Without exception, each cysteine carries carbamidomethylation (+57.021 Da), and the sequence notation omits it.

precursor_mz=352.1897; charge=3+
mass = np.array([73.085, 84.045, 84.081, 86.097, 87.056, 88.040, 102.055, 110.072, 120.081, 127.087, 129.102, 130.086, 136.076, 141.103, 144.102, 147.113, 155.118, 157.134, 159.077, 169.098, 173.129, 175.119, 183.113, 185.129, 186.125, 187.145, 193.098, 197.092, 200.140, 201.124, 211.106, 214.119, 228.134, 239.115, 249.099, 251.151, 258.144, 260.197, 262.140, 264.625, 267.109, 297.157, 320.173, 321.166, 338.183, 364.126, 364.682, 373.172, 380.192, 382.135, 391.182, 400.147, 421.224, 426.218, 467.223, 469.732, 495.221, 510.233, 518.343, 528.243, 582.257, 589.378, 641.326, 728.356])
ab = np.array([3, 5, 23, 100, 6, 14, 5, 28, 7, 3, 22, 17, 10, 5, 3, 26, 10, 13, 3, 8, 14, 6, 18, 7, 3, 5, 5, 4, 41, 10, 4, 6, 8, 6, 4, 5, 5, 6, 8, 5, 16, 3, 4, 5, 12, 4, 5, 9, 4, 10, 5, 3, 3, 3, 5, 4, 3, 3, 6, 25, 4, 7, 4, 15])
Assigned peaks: y1 +K 147.113, y2 +D 262.140, y3 +E 391.182, y4 +H 528.243, y4^2 264.625, y5 +I 641.326, y5^2 321.166, y6 +S 728.356, y6^2 364.682, y7^2 +L 421.224, b2 +VN 214.119, y1-H2O 129.102, y1-NH3 130.086, y3-H2O 373.172, y4-H2O 510.233, y8-NH3^2 469.732, b2-NH3 197.092, a2 186.125, internal LS-CO 173.129, internal LS-H2O 183.113, internal NL-CO 200.140, internal LS 201.124, internal NL 228.134, internal HE-CO 239.115, internal HE-H2O 249.099, internal IH 251.151, internal HE 267.109, internal SIH-H2O 320.173, internal SIH 338.183, internal HED-H2O 364.126, internal IHE 380.192, internal HED 382.135, internal SIHE 467.223, internal IHED 495.221, imm. E-H2O 84.045, imm. K-NH3 84.081, imm. L/I 86.097, imm. N 87.056, imm. D 88.040, imm. E 102.055, imm. H 110.072
Interpretation: VNLSIHEDK
Match probability: 0.99
Modified residues: none
Formula: C45H75N13O16
Calculated monoisotopic mass: 1053.5455 Da
Precursor mass error: +1.7 ppm
Bond coverage: 7 of 8
Residues the ladder does not order: V1-N2

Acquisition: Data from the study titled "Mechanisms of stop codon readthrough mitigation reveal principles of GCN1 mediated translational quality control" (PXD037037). The study covers Caenorhabditis elegans and Homo sapiens. Proteins were digested with trypsin. Fragmentation was carried out by HCD, with Q Exactive HF as the instrument.